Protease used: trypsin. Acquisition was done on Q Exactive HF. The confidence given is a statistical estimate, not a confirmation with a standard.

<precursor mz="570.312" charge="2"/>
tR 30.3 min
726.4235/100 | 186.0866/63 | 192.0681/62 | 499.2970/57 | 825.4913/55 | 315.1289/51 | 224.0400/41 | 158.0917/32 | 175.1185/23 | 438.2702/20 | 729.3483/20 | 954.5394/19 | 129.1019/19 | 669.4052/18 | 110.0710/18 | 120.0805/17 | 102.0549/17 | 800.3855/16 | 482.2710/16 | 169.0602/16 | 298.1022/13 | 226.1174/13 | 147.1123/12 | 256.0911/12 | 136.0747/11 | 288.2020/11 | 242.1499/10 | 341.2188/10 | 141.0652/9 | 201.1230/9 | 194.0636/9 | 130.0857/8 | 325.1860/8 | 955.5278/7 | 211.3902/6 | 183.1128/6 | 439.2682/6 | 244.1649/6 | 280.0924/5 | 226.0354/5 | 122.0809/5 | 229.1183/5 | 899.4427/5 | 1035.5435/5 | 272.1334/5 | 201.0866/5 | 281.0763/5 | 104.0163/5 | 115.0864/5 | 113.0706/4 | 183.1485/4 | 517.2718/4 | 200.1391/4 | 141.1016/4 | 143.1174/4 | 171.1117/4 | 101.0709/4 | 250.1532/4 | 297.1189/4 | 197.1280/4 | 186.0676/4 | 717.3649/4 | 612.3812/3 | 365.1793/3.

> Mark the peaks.
175.1185 (y1 +R); 499.2970 (y4 +PIN); 612.3812 (y5 +I); 669.4052 (y6 +G); 726.4235 (y7 +G); 825.4913 (y8 +V); 954.5394 (y9 +E); 186.0866 (b2 +NA); 315.1289 (b3 +E); 272.1334 (y2-NH3); 482.2710 (y4-NH3); 169.0602 (b2-NH3); 297.1189 (b3-H2O); 298.1022 (b3-NH3); 158.0917 (a2); 143.1174 (internal-GI-CO); 171.1117 (internal-GI); 201.0866 (internal-AE); 201.1230 (internal-EV-CO); 229.1183 (internal-EV); 325.1860 (internal-PIN); 438.2702 (internal-IPIN); 102.0549 (imm E)

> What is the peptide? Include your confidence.
NAEVGGIPINR
Chance of being right: 99%
Not ruled out: none

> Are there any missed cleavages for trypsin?
No, none.